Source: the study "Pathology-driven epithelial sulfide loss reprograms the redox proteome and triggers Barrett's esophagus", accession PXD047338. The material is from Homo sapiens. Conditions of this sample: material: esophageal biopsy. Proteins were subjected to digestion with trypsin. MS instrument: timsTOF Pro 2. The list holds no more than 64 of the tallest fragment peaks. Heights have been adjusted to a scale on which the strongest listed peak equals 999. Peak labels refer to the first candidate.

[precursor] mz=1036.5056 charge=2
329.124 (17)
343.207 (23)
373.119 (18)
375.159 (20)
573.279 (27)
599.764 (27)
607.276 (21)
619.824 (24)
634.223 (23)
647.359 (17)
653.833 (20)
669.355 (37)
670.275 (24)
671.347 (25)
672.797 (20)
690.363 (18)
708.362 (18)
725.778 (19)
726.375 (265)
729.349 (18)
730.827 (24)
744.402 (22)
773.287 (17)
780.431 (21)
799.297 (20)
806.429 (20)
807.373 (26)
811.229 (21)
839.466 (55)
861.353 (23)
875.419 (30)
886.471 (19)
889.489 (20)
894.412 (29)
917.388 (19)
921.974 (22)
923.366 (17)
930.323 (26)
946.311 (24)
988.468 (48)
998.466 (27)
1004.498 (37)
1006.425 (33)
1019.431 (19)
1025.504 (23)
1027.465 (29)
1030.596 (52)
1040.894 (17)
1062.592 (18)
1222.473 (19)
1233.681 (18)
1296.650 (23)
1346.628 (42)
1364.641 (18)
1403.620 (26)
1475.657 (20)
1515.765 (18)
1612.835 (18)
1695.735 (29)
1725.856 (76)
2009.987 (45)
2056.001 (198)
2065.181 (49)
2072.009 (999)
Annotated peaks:
mz,ion
2072.009,p
726.375,y(8)
839.466,y(9)
1346.628,b(12)
669.355,y(7)
1006.425,b(9)
806.429,y(16)++
373.119,b(3)-NH3
708.362,y(8)-H2O
Shortlist:
* NQM[+15.9949]APTM[+15.9949]SLQVIGPPSPGSK: fairly high
Theoretical neutral mass: 2071.0078 Da
Intensity explained: 49%
Backbone bonds with an ion: 5 of 19
Protein: Beta/gamma crystallin domain-containing protein 2 (CRYBG2, Q8N1P7)
Location: 1578-1597
Protein's organism: Homo sapiens
Measured neutral mass: 2070.997 Da